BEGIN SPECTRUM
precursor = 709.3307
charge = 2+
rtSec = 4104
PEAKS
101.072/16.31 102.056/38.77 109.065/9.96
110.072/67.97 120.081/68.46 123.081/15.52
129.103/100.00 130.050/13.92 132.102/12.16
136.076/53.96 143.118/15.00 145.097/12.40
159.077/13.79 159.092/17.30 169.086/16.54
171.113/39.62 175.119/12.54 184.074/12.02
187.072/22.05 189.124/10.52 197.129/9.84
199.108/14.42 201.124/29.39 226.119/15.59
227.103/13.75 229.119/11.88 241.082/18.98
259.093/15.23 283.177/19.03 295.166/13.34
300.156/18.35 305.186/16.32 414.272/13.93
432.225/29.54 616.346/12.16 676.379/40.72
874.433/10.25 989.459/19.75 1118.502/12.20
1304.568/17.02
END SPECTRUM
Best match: LGEEDEEALHYL [high]
Modified residues: none | Chemical formula: C62H92N14O24 | Calculated monoisotopic mass: 1416.6409 Da | Mass error: +4.2 ppm | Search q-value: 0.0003
Marked peaks: y1 +L 132.102 | y2 +Y 295.166 | y3 +H 432.225 | y5 +AL 616.346 | y7 +EE 874.433 | y8 +D 989.459 | y9 +E 1118.502 | y11 +GE 1304.568 | b2 +LG 171.113 | b3 +E 300.156 | a2 143.118 | immonium E 102.056 | immonium H 110.072 | immonium Y 136.076

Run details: Organism: Mus musculus. Recorded for this sample: material: brain; strain: C57BL/KS; genotype: Lepr db/+; health: lean control; time: age 15 weeks. The analysis was done without digesting the sample with a protease. These are HCD spectra.